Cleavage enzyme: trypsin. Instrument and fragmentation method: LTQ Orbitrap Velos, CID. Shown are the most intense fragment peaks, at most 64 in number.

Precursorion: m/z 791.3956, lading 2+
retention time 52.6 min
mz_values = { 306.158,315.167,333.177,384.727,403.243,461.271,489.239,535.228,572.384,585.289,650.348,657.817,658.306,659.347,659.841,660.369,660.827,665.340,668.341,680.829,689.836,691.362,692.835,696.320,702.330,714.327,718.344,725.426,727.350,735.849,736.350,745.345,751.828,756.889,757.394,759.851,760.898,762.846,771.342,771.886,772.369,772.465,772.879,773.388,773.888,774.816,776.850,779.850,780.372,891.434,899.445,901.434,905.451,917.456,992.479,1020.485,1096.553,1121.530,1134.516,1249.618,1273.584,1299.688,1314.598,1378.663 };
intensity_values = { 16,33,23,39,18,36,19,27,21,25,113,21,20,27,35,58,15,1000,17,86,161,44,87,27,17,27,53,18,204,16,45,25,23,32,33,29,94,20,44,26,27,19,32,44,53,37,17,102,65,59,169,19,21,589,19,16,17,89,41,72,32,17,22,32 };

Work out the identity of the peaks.
333.177: y3 +EGK, 461.271: y4 +K, 691.362: y6 +TE, 917.456: y8 +PE, 403.243: b3 +VFR, 665.340: b5 +FD, 891.434: b7 +PE, 992.479: b8 +T, 1121.530: b9 +E, 1249.618: b10 +K, 1378.663: b11 +E, 689.836: b11++, 718.344: b12++ +G, 315.167: y3-H2O, 899.445: y8-H2O, 680.829: b11-H2O++, 585.289: int. PETEK, 714.327: int. PETEKE

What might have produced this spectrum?
VFRFDPETEKEGK
Estimated confidence: 0.99

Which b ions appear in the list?
b3, b5, b7, b8, b9, b10, b11 and b12.

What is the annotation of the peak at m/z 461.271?
The peak at m/z 461.271 is y4: the last 4 residues (KEGK), charge 1+.

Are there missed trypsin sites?
Missed cleavages: 2; C-terminal to R3 and K10.

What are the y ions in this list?
y3, y4, y6 and y8.